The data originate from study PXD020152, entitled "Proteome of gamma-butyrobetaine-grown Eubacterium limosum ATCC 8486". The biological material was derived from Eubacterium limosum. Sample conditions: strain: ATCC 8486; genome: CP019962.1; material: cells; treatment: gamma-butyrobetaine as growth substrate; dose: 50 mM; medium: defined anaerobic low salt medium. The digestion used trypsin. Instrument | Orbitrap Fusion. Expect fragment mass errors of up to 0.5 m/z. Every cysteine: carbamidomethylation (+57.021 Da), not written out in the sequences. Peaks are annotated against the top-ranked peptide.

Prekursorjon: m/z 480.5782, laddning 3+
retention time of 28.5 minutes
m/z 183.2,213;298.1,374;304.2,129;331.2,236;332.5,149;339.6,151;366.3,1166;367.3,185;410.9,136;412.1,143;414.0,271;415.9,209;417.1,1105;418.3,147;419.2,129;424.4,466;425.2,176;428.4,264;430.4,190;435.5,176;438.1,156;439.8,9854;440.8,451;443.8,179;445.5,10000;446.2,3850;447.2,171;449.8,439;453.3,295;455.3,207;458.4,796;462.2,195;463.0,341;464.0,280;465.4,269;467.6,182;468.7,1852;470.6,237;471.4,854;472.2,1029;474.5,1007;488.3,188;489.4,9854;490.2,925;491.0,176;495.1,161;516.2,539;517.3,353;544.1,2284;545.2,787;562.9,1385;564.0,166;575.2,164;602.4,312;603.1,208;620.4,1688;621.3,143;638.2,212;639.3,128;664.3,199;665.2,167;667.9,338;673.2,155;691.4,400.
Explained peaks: y3 +IAK at 331.2 | y6^2+ +RDE at 366.3 | y7^2+ +F at 439.8 | y8^2+ +V at 489.4 | y9^2+ +F at 562.9 | y10^2+ +D at 620.4 | b3-18 at 298.1 | b5-18 at 544.1 | b5-18 iso1 at 545.2
Putative IDs:
  EADFVFRDEIAK - 0.99
Chemical formula: C65H98N16O21
Share of listed intensity explained: 46%
Bond coverage: 6 of 11
Measured neutral mass: 1438.713 Da
Order taken from the database: E1-A2, R7-E9, I10-K12